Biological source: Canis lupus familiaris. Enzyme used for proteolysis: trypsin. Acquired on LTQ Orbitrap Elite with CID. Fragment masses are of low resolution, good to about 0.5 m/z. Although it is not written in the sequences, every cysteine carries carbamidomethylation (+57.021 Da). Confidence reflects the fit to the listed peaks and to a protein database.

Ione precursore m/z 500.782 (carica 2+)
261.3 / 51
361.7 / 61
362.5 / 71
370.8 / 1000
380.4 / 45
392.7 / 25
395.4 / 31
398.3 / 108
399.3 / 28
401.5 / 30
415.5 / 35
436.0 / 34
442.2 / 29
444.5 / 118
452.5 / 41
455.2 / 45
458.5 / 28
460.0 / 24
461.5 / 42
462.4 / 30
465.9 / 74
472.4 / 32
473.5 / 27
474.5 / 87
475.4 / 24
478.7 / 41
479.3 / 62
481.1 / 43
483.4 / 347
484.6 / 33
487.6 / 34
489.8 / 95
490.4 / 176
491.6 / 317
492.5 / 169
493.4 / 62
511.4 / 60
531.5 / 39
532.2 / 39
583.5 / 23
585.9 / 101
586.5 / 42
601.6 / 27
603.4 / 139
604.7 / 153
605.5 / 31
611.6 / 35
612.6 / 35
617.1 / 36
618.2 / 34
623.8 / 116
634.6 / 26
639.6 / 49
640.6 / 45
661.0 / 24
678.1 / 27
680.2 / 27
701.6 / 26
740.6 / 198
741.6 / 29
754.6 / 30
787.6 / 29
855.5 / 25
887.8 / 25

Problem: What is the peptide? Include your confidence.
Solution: {"LFHLQSQK": "very high"}

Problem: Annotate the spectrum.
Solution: [(261.3, "b2"), (362.5, "y3"), (370.8, "y6^2"), (380.4, "b3-18"), (398.3, "b3"), (399.3, "b3 13C"), (444.5, "y7^2"), (472.4, "y4-18"), (490.4, "y4"), (491.6, "precursor-18^2"), (511.4, "b4"), (586.5, "y5-17"), (603.4, "y5"), (639.6, "b5"), (740.6, "y6"), (741.6, "y6 13C"), (887.8, "y7")]

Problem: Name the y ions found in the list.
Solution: y3, y4, y5, y6 and y7.

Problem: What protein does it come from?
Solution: Lymphocyte antigen 75 (CD302, A0A8C0N6J1), residues 75 to 82; it is shared, with other genes numbering 2.